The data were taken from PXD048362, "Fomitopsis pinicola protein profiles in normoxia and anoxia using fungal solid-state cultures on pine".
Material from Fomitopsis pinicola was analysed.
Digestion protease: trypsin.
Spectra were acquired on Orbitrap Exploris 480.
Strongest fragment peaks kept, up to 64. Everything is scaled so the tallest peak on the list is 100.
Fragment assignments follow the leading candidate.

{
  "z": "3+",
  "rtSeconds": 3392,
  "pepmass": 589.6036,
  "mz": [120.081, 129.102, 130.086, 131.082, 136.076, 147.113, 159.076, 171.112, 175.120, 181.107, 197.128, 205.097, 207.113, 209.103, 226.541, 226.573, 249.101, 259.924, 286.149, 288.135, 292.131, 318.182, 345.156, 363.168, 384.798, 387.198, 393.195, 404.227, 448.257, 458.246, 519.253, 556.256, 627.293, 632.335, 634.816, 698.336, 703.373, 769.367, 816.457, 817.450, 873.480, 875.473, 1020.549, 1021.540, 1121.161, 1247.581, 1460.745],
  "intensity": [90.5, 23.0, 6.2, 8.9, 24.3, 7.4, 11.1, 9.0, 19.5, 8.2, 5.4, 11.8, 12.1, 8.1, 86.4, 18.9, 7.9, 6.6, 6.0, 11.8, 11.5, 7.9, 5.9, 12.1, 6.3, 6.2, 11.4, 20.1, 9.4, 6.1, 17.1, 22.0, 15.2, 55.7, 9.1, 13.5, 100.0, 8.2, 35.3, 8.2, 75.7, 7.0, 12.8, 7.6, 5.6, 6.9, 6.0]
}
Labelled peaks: 175.120 y1 | 393.195 y3 | 556.256 y4 | 627.293 y5 | 698.336 y6 | 769.367 y7 | 197.128 b2 | 136.076 imm(Y)
Likeliest peptide: VPWHYGEEAAAYMSR (90%)
Matched intensity: 13%
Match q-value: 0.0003
Protein: alpha-D-xyloside xylohydrolase (FOMPIDRAFT_41842, S8G6T4)
Neutral mass: 1765.789 Da
Probably mixed in: ASFGLALDTQR, charge 2, m/z 589.81; its peaks: 159.076 b2 | 363.168 b4 | 404.227 y3 | 519.253 y4 | 632.335 y5 | 703.373 y6 | 816.457 y7 | 873.480 y8 | 1020.549 y9